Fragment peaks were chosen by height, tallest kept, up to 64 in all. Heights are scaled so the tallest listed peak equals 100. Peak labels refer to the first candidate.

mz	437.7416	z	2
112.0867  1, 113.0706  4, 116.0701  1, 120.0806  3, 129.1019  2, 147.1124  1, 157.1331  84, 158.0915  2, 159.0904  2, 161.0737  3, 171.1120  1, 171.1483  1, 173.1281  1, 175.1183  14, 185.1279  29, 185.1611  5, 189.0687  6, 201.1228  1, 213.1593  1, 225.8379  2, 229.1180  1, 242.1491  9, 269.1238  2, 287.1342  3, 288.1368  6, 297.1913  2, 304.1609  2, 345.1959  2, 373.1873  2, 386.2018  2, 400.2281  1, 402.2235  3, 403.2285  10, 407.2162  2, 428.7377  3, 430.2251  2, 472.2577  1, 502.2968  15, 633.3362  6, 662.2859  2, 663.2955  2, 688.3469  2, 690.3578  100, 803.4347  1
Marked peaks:
112.09 → R-NH3 immonium
157.13 → a2
158.09 → y1-NH3
161.07 → int. GM-CO
171.11 → int. IG
175.12 → y1
185.13 → b2
189.07 → int. GM
201.12 → int. VE-CO
229.12 → int. VE
242.15 → b3
287.13 → y2-NH3
288.14 → int. GMV
304.16 → y2
345.20 → a4
373.19 → b4
386.20 → y3-NH3
402.22 → y7++
403.23 → y3
428.74 → prec-H2O++
472.26 → b5
502.30 → y4
633.34 → y5
690.36 → y6
803.43 → y7
Interpretation: AIGMVVER
ID confidence: 0.99
Other contenders: none in contention
PTMs: none
Molecular formula: C37H67N11O11S
Calculated mass: 873.4742 Da
Mass error: -6.4 ppm
Intensity explained: 89%
Cleavages seen: 7 of 7
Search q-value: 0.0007
Protein: Actin-like protein 6A (ACTL6A, O96019)
Residues: 40-47
Measured neutral mass: 873.469 Da
Termini: one end was not made by the enzyme
Residues whose order the peaks leave open: none

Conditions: Sampled organism(s): Homo sapiens. Conditions of this sample: strain: Expi293F; material: purified recombinant PBAF complex bound to acetylated nucleosome; treatment: DSS cross-linking with ADP-BeF3. Protein digestion was performed with trypsin. Instrument: Q Exactive; fragmentation: HCD.